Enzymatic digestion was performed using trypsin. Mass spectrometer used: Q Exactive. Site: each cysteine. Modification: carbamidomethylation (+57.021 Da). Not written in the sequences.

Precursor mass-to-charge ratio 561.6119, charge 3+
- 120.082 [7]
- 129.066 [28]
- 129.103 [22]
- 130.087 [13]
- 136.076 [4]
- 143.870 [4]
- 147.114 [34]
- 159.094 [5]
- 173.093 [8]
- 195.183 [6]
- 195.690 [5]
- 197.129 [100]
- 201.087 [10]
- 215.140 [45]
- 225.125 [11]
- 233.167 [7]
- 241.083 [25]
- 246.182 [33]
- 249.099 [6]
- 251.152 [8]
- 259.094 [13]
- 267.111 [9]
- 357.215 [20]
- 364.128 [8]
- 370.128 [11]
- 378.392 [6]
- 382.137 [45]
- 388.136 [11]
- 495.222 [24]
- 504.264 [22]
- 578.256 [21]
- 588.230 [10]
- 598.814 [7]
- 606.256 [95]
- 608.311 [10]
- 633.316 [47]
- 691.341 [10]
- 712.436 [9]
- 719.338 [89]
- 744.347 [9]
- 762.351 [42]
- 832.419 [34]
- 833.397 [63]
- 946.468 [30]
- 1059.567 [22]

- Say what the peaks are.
  147.114 y1+; 246.182 y2+; 504.264 y4+; 633.316 y5+; 762.351 y6+; 833.397 y7+; 946.468 y8+; 1059.567 y9+; 598.814 y10++; 129.103 y1-H2O+; 130.087 y1-NH3+; 357.215 y3-H2O+; 744.347 y6-H2O+; 225.125 b2-H2O+; 606.256 b5-H2O+; 719.338 b6-H2O+; 832.419 b7-H2O+; 215.140 a2+; 173.093 int AE-CO; 201.087 int AE; 241.083 int EE-H2O; 249.099 int EH-H2O; 251.152 int HL; 259.094 int EE; 267.111 int EH; 364.128 int DEH-H2O; 370.128 int EEE-H2O; 382.137 int DEH; 388.136 int EEE; 495.222 int IDEH

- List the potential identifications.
  EIDEHLLAEEEEVK
Probability: 0.99

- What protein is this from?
  MLP-like protein 28 (MLP28, Q9SSK9), residues 164 to 177; number of other genes with the same peptide: 3.

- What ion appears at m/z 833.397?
  The ion at m/z 833.397 is y7+, corresponding to the last 7 residues (AEEEEVK), charge 1+.

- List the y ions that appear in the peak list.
  y1, y2, y4, y5, y6, y7, y8, y9 and y10.